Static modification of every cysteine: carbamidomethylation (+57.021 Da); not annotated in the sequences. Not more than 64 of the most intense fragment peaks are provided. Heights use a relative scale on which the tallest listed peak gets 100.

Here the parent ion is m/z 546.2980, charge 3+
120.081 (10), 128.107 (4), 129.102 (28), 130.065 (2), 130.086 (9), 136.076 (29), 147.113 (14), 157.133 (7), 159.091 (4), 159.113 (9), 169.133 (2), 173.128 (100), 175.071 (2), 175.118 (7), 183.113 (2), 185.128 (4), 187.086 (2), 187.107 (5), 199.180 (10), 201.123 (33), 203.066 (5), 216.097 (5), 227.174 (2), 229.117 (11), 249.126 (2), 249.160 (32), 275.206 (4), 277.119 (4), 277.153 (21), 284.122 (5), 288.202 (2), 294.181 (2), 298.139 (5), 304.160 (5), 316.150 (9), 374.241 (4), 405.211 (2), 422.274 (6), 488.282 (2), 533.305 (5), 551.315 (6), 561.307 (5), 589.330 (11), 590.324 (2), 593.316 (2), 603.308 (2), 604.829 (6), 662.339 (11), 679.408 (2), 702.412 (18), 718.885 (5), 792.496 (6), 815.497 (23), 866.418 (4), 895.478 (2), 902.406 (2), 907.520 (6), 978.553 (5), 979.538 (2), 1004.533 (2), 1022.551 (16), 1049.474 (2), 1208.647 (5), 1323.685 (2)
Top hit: SLIDSVDDLKEFKK
Probability: 0.99
Other contenders: none
PTMs: none | Formula: C73H121N17O25 | Calculated mass: 1635.8720 Da | Mass error: +0.1 ppm | Matched intensity: 62% | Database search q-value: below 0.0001 | Neutral mass: 1635.872 Da
Assigned peaks:
  147.113 y1 +K
  275.206 y2 +K
  422.274 y3 +F
  551.315 y4 +E
  679.408 y5 +K
  792.496 y6 +L
  907.520 y7 +D
  1022.551 y8 +D
  561.307 y9++ +V
  1208.647 y10 +S
  604.829 y10++
  1323.685 y11 +D
  662.339 y11++
  718.885 y12++ +I
  201.123 b2 +SL
  129.102 y1-H2O
  130.086 y1-NH3
  533.305 y4-H2O
  1004.533 y8-H2O
  183.113 b2-H2O
  173.128 a2
  159.113 internal SV-CO
  175.071 internal DS-CO
  187.107 internal SV
  199.180 internal LI-CO
  203.066 internal DS
  227.174 internal LI
  229.117 internal ID
  277.119 internal EF
  298.139 internal IDS-H2O
  316.150 internal IDS
  405.211 internal KEF
  120.081 imm. F

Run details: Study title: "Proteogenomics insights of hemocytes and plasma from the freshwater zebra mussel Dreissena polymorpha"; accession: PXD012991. Sample source (organism): Dreissena polymorpha. Peptides were generated by digestion with trypsin. The instrument was Q Exactive.